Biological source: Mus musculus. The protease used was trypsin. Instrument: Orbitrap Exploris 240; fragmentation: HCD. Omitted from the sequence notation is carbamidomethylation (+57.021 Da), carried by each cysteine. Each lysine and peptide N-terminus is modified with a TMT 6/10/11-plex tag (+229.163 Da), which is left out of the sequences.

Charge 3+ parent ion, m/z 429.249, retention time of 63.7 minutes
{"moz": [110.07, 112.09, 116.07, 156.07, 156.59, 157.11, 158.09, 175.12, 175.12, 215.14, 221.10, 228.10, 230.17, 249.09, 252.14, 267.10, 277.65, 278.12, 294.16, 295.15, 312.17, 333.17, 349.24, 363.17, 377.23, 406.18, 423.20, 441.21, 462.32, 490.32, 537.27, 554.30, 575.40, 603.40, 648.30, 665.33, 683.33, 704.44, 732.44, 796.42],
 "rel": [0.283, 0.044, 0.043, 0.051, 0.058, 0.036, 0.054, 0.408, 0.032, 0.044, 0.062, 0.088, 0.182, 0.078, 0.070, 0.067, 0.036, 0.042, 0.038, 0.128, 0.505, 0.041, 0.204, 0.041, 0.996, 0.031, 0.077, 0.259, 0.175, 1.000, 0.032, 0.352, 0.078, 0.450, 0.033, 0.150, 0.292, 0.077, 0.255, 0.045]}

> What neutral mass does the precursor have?
By the relation M = (m/z − 1.00728) × 3, M is 1284.725 Da.

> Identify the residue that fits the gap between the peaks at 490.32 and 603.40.
Gap of 113.08 observed, consistent with residue mass 113.08 for leucine or isoleucine (L/I).

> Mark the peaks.
110.07 → Imm-H
112.09 → Imm-R-NH3
156.59 → y2(2+)
157.11 → y1-H2O
158.09 → y1-NH3
175.12 → y1
230.17 → whole tag
249.09 → internal EH-H2O
267.10 → internal EH
277.65 → y4(2+)
294.16 → y2-H2O
295.15 → y2-NH3
312.17 → y2
333.17 → y5-H2O(2+)
349.24 → a1
377.23 → b1
423.20 → y3-H2O
441.21 → y3
462.32 → a2
490.32 → b2
537.27 → y4-NH3
554.30 → y4
575.40 → a3
603.40 → b3
665.33 → y5-H2O
683.33 → y5
704.44 → a4
732.44 → b4
796.42 → y6

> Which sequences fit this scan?
1. FLLELEHR | 0.99

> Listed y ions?
y1, y2, y3, y4, y5 and y6.

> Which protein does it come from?
Ephexin-1 (Ngef, Q8CHT1), residues 331 to 338.

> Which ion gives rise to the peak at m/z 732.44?
For m/z 732.44, the assignment is b4: the first 4 residues (FLLE), charge 1+.